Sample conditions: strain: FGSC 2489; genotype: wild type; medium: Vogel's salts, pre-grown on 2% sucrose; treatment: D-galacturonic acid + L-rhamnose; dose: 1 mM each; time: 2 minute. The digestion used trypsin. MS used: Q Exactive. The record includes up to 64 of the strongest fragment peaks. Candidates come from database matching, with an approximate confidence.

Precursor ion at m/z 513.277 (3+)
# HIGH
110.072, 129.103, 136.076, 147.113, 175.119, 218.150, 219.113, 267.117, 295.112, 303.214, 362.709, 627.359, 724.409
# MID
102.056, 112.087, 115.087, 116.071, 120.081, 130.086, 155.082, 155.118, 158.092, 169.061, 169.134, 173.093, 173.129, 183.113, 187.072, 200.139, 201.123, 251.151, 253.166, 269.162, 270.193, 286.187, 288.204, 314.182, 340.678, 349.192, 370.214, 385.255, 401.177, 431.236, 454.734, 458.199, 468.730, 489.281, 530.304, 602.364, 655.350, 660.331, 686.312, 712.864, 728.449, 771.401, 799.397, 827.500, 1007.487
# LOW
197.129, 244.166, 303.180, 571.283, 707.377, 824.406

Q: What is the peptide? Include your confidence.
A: LDGERDLHLADKR
Chance of being right: 0.99

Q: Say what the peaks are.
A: 175.119 (y1 +R) | 303.214 (y2 +K) | 489.281 (y4 +AD) | 602.364 (y5 +L) | 370.214 (y6^2 +H) | 655.350 (y11^2) | 712.864 (y12^2 +D) | 571.283 (b5) | 686.312 (b6 +D) | 799.397 (b7 +L) | 468.730 (b8^2 +H) | 158.092 (y1-NH3) | 286.187 (y2-NH3) | 201.123 (a2) | 771.401 (a7) | 401.177 (internal ERD) | 458.199 (internal DGER) | 102.056 (imm(E)) | 110.072 (imm(H)) | 112.087 (imm(R-NH3))